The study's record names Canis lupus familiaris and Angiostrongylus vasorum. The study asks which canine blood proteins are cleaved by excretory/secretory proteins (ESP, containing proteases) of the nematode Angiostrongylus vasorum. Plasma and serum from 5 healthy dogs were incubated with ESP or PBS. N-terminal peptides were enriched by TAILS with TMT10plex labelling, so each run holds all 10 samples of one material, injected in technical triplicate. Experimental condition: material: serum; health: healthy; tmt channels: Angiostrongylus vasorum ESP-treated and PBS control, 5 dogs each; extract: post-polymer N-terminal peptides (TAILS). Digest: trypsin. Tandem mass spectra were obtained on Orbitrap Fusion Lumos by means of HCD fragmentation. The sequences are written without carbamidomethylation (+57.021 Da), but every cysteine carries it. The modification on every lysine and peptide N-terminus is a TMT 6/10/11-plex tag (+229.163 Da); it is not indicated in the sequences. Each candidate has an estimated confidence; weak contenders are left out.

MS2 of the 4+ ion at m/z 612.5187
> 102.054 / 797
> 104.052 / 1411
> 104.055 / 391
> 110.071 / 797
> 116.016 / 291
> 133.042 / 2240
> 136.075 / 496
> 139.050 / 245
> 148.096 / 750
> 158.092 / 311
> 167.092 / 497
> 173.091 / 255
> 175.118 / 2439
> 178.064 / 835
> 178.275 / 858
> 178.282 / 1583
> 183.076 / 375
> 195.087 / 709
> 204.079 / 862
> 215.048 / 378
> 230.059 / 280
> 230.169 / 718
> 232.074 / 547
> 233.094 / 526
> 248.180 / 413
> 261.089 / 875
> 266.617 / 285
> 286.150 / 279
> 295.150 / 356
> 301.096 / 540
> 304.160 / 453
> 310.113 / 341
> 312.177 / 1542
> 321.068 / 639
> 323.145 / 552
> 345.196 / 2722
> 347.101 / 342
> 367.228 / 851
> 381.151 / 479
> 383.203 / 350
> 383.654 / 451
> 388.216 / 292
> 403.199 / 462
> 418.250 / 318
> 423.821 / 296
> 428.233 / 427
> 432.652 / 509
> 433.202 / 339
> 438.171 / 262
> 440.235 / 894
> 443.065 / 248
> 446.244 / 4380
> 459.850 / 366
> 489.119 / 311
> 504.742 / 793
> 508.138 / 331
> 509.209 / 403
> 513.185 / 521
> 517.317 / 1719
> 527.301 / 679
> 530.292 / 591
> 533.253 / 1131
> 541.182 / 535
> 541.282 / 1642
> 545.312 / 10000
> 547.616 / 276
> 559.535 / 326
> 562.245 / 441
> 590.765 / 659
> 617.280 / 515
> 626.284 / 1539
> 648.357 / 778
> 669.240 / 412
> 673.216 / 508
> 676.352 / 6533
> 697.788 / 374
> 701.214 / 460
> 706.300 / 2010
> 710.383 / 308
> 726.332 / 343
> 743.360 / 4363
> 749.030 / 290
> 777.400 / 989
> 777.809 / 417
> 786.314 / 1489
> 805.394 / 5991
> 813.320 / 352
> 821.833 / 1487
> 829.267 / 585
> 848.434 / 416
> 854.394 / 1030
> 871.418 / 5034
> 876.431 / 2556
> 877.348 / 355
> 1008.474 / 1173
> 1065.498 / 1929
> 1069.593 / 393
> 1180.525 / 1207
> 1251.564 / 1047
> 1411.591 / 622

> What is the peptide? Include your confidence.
{"DTVMEACCADGHQMATQHR": "confident, 99%"}

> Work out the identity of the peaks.
* 545.312 = b3+
* 676.352 = b4+
* 805.394 = b5+
* 871.418 = y7+
* 446.244 = b2+
* 743.360 = y6+
* 345.196 = b1+
* 876.431 = b6+
* 175.118 = y1+
* 133.042 = imm C(cam)
* 706.300 = y12++
* 1065.498 = y9+
* 517.317 = a3+
* 541.282 = y4+
* 312.177 = y2+
* 626.284 = y11++
* 786.314 = y13++
* 821.833 = y14++
* 104.052 = imm M
* 1180.525 = y10+
* 1008.474 = y8+
* 533.253 = y9++
* 1251.564 = y11+
* 854.394 = y7-NH3+
* 777.400 = a5+
* 440.235 = y3+
* 261.089 = internal ME
* 204.079 = internal AC-CO
* 102.054 = imm E
* 110.071 = imm H
* 504.742 = y8++
* 648.357 = a4+
* 230.169 = whole tag
* 195.087 = internal GH
* 527.301 = b3-H2O+
* 590.765 = y10++
* 321.068 = internal CC
* 1411.591 = y12+
* 323.145 = internal GHQ
* 232.074 = internal AC
* 233.094 = internal ME-CO
* 617.280 = y11-H2O++
* 167.092 = internal GH-CO
* 381.151 = internal ADGH
* 428.233 = b2-H2O+
* 848.434 = a6+
* 697.788 = y12-NH3++
* 295.150 = y2-NH3+
* 877.348 = y15-H2O++
* 813.320 = y14-NH3++
* 726.332 = y6-NH3+
* 347.101 = internal CAD
* 310.113 = internal DGH
* 418.250 = a2+
* 158.092 = y1-NH3+
* 438.171 = internal DGHQ
* 173.091 = internal AT

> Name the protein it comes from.
Fibulin-1 (FBLN1, A0A8P0P8W2, Canis lupus), residues 86 to 104.

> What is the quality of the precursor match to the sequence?
m/z calculated: 612.5185. Resulting error: +0.3 ppm.